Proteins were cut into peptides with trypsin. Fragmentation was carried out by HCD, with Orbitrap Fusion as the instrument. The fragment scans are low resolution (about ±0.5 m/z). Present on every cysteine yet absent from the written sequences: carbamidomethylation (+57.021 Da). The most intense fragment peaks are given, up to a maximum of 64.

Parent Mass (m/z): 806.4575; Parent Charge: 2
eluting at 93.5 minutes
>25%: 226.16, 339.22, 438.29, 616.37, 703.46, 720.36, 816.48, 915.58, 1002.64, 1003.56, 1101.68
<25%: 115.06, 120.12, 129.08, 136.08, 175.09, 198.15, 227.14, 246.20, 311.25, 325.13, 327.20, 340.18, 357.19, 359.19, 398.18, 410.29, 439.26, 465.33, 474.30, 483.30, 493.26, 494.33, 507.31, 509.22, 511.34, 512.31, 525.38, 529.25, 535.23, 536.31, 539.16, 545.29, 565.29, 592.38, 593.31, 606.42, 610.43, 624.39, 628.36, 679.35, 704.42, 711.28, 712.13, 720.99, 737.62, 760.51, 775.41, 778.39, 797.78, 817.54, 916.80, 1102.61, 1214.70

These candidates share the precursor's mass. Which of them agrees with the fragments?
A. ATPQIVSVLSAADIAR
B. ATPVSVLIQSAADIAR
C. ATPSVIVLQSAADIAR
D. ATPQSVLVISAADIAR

A fits best.

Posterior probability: 0.99
Annotation:
- 175.09: y1
- 246.20: y2
- 359.19: y3
- 474.30: y4
- 545.29: y5
- 616.37: y6
- 703.46: y7
- 816.48: y8
- 915.58: y9
- 1002.64: y10
- 1101.68: y11
- 1214.70: y12
- 720.36: y14++
- 398.18: b4
- 511.34: b5
- 610.43: b6
- 493.26: b5-H2O
- 592.38: b6-H2O
- 679.35: b7-H2O
- 778.39: b8-H2O
- 483.30: a5
- 797.78: precursor-H2O++
- 512.31: b5 13C
- 704.42: y7 13C
- 817.54: y8 13C
- 1003.56: y10 13C
- 1102.61: y11 13C